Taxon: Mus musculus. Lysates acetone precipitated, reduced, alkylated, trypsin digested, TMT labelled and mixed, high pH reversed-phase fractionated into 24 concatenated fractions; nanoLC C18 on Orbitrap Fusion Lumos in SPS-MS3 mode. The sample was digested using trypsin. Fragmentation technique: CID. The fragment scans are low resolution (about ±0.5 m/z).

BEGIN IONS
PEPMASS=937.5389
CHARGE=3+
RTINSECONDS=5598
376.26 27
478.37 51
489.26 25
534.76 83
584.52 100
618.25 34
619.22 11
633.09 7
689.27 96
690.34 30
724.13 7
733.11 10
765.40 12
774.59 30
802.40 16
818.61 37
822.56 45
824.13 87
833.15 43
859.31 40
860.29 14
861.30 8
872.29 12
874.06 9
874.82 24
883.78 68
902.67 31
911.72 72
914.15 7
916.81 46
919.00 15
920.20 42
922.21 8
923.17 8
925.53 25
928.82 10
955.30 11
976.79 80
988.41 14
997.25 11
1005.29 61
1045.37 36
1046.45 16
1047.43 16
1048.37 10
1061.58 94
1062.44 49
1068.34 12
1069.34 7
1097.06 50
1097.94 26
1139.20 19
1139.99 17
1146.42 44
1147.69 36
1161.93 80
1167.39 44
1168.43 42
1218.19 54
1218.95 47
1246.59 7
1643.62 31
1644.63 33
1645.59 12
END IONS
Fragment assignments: 376.26 [y1]; 489.26 [y2]; 618.25 [y3]; 689.27 [y4]; 802.40 [y5]; 859.31 [y6]; 988.41 [y7]; 1045.37 [y8]; 1146.42 [y9]; 1643.62 [y14]; 822.56 [y14²⁺]; 872.29 [y15²⁺]; 928.82 [y16²⁺]; 997.25 [y17²⁺]; 955.30 [b6]; 478.37 [b6²⁺]; 1068.34 [b7]; 534.76 [b7²⁺]; 1167.39 [b8]; 633.09 [b9²⁺]; 733.11 [b11²⁺]; 833.15 [b13²⁺]; 883.78 [b14²⁺]; 911.72 [b15²⁺]; 976.79 [b16²⁺]; 1005.29 [b17²⁺]; 1061.58 [b18²⁺]; 1097.06 [b19²⁺]; 1161.93 [b20²⁺]; 1218.19 [b21²⁺]; 874.82 [b14-NH3²⁺ or b14-H2O²⁺]; 619.22 [y3+i]; 690.34 [y4+i]; 860.29 [y6+i]; 1046.45 [y8+i]; 1069.34 [b7+i]; 1644.63 [y14+i]
Candidate peptides:
1) [TMT6plex]-ALEFQHIVPISTVTGEGIAELK[TMT6plex] - high
PTMs: a TMT 6/10/11-plex tag on the N-terminus and a TMT 6/10/11-plex tag on K22; Calculated mass: 2809.5995 Da; Precursor error: -1.7 ppm; Share of listed intensity explained: 65%; Bonds covered: 15 of 21; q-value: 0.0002; Organism: Mus musculus; Measured neutral mass: 2809.595 Da; Order not fixed by the main ion series: A1-Q5, I10-S11, T12-V13